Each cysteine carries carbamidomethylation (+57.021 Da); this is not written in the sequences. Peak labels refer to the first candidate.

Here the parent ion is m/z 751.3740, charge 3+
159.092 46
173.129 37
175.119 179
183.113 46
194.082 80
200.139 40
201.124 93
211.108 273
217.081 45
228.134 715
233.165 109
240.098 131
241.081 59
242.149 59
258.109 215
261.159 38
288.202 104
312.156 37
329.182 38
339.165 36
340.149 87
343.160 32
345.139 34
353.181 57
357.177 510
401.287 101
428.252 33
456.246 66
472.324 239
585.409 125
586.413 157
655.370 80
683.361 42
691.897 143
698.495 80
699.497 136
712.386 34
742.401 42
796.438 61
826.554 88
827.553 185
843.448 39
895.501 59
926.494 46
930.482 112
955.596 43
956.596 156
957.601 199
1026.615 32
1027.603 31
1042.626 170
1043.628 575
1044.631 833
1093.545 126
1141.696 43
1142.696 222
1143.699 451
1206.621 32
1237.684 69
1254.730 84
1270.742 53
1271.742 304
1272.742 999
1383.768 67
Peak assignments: 175.12 -> y1 +R, 655.37 -> y5, 742.40 -> y6 +S, 843.45 -> y7 +T, 930.48 -> y8 +S, 1093.55 -> y9 +Y, 1206.62 -> y10 +L, 258.11 -> b2 +EQ, 240.10 -> b2-H2O, 241.08 -> b2-NH3, 353.18 -> b3-H2O
Proposed peptide: EQLQSLMDTLYSTSPHFVR (90%)
Mods: none | Elemental formula: C99H154N26O32S | Monoisotopic mass: 2251.0943 Da | Error: +2.6 ppm | Cleavages seen: 8 of 18 | Species: Nematostella vectensis | Neutral mass: 2251.100 Da | Order not fixed by the main ion series: E1-Q2, L3-T9, P15-V18

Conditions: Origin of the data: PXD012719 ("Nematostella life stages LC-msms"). Derived from Nematostella vectensis. Proteins were cut into peptides with trypsin. The mass spectrometer used was Q Exactive, with HCD as the fragmentation method.